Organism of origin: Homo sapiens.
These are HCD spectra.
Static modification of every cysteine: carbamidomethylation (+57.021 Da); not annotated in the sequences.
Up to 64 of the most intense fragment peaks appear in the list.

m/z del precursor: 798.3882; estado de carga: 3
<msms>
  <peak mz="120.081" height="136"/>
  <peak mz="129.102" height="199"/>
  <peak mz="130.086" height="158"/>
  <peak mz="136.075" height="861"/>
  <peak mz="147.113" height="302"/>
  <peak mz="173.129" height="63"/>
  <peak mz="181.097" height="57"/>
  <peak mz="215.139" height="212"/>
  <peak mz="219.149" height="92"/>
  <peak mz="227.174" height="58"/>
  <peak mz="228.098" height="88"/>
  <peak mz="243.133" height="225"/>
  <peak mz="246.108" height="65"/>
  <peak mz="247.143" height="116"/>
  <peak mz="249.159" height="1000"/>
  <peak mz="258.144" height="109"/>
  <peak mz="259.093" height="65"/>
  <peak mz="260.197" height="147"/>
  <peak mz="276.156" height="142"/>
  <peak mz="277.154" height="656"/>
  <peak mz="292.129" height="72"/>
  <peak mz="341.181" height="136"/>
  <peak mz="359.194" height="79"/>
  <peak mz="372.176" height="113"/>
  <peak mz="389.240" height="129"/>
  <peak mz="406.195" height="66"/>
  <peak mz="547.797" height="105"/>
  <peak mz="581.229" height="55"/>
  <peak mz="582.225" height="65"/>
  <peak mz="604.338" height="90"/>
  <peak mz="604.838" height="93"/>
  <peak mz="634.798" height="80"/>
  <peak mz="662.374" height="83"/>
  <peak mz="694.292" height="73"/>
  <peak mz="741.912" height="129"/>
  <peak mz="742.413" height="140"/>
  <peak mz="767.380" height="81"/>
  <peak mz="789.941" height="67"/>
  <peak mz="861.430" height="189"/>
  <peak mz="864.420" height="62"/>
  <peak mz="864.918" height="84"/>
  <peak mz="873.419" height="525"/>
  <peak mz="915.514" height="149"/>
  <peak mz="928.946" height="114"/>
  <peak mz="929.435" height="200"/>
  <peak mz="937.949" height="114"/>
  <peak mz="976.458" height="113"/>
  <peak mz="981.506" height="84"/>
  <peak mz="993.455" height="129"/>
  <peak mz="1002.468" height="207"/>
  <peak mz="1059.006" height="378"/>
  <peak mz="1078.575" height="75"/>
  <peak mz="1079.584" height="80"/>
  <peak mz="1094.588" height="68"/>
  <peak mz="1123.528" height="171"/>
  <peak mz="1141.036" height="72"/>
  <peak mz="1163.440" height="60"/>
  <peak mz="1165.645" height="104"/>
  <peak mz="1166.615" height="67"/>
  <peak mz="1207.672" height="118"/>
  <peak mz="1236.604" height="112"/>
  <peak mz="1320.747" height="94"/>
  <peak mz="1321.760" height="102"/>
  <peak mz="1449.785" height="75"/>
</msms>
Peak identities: 147.113: y1 +K; 260.197: y2 +I; 662.374: y6; 915.514: y9 +GPV; 1078.575: y10 +Y; 767.380: y15++; 873.419: y17++ +PD; 937.949: y18++ +E; 1002.468: y19++ +E; 1059.006: y20++ +L; 277.154: b2 +LY; 129.102: y1-H2O; 130.086: y1-NH3; 864.420: y17-H2O++; 993.455: y19-H2O++; 249.159: a2; 215.139: int LE-CO; 243.133: int LE; 259.093: int EE; 341.181: int GPVS; 372.176: int LEE; 406.195: int YLE; 581.229: int PDSSGH; 136.075: immonium Y; 864.918: y17-H2O++ isotope; 1079.584: y10 isotope
Assignment: LYLEEPDSSGHSYGPVSSEVIK
Confidence: 90%
Modified residues: none | Molecular formula: C106H161N25O38 | Calculated monoisotopic mass: 2392.1434 Da | Error: -0.3 ppm | Share of listed intensity explained: 62% | Source protein: Ectonucleotide pyrophosphatase/phosphodiesterase family member 1 (ENPP1, P22413) | Protein positions: 370-391 | Protein's organism: Homo sapiens | Neutral mass: 2392.143 Da